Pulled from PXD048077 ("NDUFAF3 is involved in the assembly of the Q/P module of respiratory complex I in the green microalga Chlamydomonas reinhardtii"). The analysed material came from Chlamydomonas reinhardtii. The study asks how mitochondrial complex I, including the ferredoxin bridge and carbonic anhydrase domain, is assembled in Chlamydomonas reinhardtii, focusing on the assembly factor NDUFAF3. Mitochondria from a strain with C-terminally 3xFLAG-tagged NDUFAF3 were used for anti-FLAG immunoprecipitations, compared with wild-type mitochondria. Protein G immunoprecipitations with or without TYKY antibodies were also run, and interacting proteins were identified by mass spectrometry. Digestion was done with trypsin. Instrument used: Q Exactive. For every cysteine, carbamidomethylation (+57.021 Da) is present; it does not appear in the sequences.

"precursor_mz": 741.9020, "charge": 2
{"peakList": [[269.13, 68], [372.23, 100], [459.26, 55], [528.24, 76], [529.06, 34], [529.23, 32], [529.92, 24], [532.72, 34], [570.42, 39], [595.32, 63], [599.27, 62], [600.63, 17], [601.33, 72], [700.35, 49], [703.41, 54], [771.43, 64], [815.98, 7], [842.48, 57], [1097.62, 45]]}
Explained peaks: 372.23 y4, 459.26 y5, 528.24 b7, 601.33 y7, 771.43 y9, 842.48 y10, 1097.62 y13
Interpretation: GGEAAAAIAAVAASPGAK (0.90)
Precursor mass error: +3.8 ppm | Backbone bonds with an ion: 7 of 17 | Source protein: Uncharacterized protein (CHLRE_06g296500v5, A8IPD5) | Position in protein: 619-636 | Protein's organism: Chlamydomonas reinhardtii | Observed mass: 1481.789 Da